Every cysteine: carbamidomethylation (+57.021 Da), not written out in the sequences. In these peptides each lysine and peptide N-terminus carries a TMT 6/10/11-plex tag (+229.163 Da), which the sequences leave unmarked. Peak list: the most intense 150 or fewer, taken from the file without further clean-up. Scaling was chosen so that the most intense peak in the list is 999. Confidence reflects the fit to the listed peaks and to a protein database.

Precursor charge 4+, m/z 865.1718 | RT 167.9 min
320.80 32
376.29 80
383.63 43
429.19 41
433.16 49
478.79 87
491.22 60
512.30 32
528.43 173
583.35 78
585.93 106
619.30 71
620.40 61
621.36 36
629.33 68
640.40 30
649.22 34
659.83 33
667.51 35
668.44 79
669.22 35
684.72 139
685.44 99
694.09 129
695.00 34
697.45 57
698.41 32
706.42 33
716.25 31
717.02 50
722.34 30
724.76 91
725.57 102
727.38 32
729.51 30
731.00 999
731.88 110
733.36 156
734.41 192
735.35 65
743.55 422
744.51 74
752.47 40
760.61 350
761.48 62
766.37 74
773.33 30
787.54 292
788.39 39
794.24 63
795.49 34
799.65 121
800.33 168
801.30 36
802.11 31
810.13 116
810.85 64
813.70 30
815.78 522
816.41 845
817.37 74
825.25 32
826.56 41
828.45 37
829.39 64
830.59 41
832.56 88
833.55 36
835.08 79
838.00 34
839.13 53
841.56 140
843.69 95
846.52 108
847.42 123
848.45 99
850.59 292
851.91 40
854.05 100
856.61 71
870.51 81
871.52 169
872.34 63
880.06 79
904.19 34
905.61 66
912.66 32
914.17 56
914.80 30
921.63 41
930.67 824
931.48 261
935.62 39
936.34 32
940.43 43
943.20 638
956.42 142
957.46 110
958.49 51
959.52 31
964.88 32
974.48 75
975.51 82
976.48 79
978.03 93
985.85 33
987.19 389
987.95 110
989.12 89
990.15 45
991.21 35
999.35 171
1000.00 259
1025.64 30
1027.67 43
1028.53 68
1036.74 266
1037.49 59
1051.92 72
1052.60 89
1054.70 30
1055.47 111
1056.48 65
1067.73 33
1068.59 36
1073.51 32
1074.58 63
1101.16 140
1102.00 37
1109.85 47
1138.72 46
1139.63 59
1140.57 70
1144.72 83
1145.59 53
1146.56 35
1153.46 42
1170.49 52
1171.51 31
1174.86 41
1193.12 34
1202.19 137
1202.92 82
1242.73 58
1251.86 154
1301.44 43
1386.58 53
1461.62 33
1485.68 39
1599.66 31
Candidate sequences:
- GPQAGGCVVDSEVLTQGIPYQDYFYTAHR (99%)
Modifications: only the fixed ones
Formula: C151[13C]4H230N39[15N]O48S
Theoretical neutral mass: 3456.6611 Da
Error: -0.9 ppm
Cleavages seen: 15 of 28
Precursor neutral mass: 3456.658 Da
Peaks accounted for: y11++ (731.00), y12++ (787.54), y13++ (815.78), y15++ (930.67), y16++ (987.19), y17++ (1036.74), y18++ (1101.16), y19++ (1144.72), y20++ (1202.19), y21++ (1251.86), b3 (512.30), b4 (583.35), b5 (640.40), b6 (697.45), b8 (956.42), b10 (1170.49), b10++ (585.93), b12 (1386.58), b13 (1485.68), b13++ (743.55), b14++ (800.33), b15++ (850.59), b17++ (943.20), b18++ (1000.00), y16-H2O++ (978.03), b15-H2O++ (841.56), b9 or y8-NH3 (1055.47), b6 isotope (698.41), b10 isotope (1171.51)

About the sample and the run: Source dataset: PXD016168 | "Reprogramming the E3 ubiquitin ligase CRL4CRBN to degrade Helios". Organism: Homo sapiens. Conditions of this sample: run type: fraction series; strain: Jurkat; material: cells; health: T-cell acute lymphoblastic leukemia cell line; time: 4 hours; tmt channels: vehicle (DMSO) x3, ALV1 1 µM, ALV2 1 µM; fraction: 1. Cleavage enzyme: trypsin. Mass spectrometer Orbitrap Fusion Lumos, fragmentation CID. Fragment tolerance: 0.5 m/z.